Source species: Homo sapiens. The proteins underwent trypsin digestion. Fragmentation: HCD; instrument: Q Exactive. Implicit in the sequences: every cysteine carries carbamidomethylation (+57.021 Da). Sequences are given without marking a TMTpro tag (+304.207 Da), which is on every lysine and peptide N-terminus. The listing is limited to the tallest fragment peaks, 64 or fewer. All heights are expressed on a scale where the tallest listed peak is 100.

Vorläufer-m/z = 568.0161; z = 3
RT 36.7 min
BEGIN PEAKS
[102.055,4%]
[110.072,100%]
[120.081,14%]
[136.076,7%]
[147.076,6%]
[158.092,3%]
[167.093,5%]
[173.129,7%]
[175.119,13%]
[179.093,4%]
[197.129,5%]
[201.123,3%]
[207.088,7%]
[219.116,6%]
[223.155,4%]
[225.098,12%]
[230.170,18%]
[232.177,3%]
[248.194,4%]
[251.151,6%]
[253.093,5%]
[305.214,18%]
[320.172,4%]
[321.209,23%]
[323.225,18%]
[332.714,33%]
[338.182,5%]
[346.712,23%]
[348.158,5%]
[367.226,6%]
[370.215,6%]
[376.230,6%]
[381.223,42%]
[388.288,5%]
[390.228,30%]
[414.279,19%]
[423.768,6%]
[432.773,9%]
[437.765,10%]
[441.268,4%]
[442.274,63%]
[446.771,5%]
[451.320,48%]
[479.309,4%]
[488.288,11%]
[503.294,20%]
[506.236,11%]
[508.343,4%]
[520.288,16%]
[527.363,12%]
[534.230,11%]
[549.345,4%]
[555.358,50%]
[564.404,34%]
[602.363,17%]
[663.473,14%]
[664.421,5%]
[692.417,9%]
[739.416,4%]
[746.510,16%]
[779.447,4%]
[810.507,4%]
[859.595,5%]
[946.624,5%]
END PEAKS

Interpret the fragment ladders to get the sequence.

The precursor appears at m/z 568.0161 with charge 3+; its neutral mass is 1701.026 Da.

The y ladder begins at 19.018 (water plus a proton) and is read from the C-terminus:
y1 451.320: +432.302 = K(+304.21)
y2 564.404: +113.084 = L/I
y3 663.473: +99.069 = V
y4 810.507: +147.034 = M(+15.99)
Step from the final y ion to the whole peptide (MH+): 891.53 = residues left unassigned

The b ions, taken from the N-terminus, build up from a proton (1.007):
b1 442.274: +441.267 = H with the terminal +304.21
b2 555.358: +113.084 = L/I
b3 692.417: +137.059 = H
b4 779.447: +87.030 = S

b 779.447 plus y 810.507 differs from the neutral mass plus two protons by 113.09 = L/I

This spectrum was matched to HLHSIM[Oxidation]VLK, which has a computed mass of 1701.026 Da. The steps do not tell L from I, so the letters chosen there are not shown by the ladders.

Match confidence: 99%
Peak annotations:
* 110.072 = H immonium
* 173.129 = internal SI-CO
* 201.123 = internal SI
* 207.088 = internal HS-H2O
* 223.155 = internal LH-CO
* 225.098 = internal HS
* 251.151 = internal LH
* 305.214 = intact tag
* 320.172 = internal LHS-H2O
* 338.182 = internal LHS
* 346.712 = b3++
* 348.158 = internal SIM[Oxidation]
* 381.223 = b4-H2O++
* 390.228 = b4++
* 414.279 = a1+
* 437.765 = b5-H2O++
* 442.274 = b1+
* 446.771 = b5++
* 451.320 = y1+
* 520.288 = b6++
* 527.363 = a2+
* 555.358 = b2+
* 564.404 = y2+
* 663.473 = y3+
* 664.421 = a3+
* 692.417 = b3+
* 746.510 = y4-CH4SO+
* 779.447 = b4+
* 810.507 = y4+
* 859.595 = y5-CH4SO+
* 946.624 = y6-CH4SO+